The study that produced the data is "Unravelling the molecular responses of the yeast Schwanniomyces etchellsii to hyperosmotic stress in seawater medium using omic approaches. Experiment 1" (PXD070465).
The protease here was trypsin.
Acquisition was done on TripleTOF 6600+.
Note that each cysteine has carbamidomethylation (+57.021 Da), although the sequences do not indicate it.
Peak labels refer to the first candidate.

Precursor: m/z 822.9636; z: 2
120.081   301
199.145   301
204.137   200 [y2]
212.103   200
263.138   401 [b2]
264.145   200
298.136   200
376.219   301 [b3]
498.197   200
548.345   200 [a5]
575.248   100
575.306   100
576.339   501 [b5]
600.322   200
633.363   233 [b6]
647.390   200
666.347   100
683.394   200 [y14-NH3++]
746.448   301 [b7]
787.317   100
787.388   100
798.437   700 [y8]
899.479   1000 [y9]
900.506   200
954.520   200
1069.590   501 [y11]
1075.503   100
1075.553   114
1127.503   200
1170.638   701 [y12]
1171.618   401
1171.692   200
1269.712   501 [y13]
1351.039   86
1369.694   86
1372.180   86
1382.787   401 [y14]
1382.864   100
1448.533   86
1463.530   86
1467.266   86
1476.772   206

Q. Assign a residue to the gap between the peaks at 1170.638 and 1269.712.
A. Gap of 99.074 observed, consistent with residue mass 99.068 for valine (V).

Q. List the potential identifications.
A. YVLVTGITPTPLGEGK 99%

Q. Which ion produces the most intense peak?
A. m/z 899.479 corresponds to y9, i.e. the last 9 residues (TPTPLGEGK), charge 1+.

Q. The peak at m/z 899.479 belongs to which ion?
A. m/z 899.479 is assigned as y9, that is, the last 9 residues (TPTPLGEGK), charge 1+.

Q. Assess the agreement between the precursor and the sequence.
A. Error in ppm: -0.5 (calculated m/z 822.9640).

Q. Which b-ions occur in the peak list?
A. b2, b3, b5, b6 and b7.